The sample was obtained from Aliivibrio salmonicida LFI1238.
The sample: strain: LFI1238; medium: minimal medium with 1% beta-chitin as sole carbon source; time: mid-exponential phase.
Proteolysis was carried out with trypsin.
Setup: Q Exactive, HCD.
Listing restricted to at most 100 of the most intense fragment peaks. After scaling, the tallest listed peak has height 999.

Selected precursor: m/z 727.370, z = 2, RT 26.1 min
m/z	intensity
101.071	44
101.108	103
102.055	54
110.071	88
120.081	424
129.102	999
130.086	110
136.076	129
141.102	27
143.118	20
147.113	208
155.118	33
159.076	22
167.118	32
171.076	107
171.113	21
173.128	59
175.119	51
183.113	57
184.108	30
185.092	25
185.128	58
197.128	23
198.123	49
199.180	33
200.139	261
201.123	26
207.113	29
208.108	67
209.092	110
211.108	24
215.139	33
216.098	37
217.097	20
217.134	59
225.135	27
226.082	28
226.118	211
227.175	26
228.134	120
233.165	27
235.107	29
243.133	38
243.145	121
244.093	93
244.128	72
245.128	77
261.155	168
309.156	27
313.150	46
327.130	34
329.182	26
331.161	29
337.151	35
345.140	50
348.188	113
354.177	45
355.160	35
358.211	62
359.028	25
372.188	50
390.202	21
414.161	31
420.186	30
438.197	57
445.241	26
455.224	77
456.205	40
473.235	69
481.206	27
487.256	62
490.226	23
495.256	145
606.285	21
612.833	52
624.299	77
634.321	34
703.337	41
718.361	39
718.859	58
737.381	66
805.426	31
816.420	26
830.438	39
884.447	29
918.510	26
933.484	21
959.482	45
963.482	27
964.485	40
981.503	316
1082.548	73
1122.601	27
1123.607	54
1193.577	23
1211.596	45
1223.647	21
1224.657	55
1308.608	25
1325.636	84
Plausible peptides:
1) KNETPFLEFSNK (prob. 99%)
Modified residues: none | Elemental formula: C66H100N16O21 | Backbone bonds with an ion: 11 of 11 | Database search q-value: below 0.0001 | Protein: Nucleoid-associated protein VSAL_I1059 (VSAL_I1059, B6EIV0) | Measured neutral mass: 1452.725 Da | Residues whose order the peaks leave open: none
Peak assignments: a1 (101.108) | immonium E (102.055) | immonium F (120.081) | y1-H2O (129.102) | y1-NH3 (130.086) | y1 (147.113) | FS-CO internal (207.113) | LE-CO internal (215.139) | NE-CO internal (216.098) | FS-H2O internal (217.097) | PF-CO internal (217.134) | b2-H2O (225.135) | NE-H2O internal (226.082) | b2-NH3 (226.118) | FS internal (235.107) | LE internal (243.133) | b2 (243.145) | NE internal (244.093) | y2-NH3 (244.128) | PF internal (245.128) | y2 (261.155) | NET-H2O internal (327.130) | y3-NH3 (331.161) | NET internal (345.140) | y3 (348.188) | b3-H2O (354.177) | b3-NH3 (355.160) | PFL internal (358.211) | b3 (372.188) | FLE internal (390.202) | a4 (445.241) | b4-H2O (455.224) | b4-NH3 (456.205) | b4 (473.235) | PFLE internal (487.256) | y4 (495.256) | y5-H2O (606.285) | y5 (624.299) | PFLEF internal (634.321) | precursor-H2O 2+ (718.361) | precursor-NH3 2+ (718.859) | y6 (737.381) | b7 (830.438) | y7 (884.447) | b8 (959.482) | y8-NH3 (964.485) | y8 (981.503) | y9 (1082.548) | b10 (1193.577) | y10 (1211.596) | y11-NH3 (1308.608) | y11 (1325.636)
Likely co-fragmented peptide: TM[Oxidation]EPHSASSQFFINVNDNK [z=3] - y4 (490.226) | y6 (703.337) | y7 (816.420) | y8 (963.482)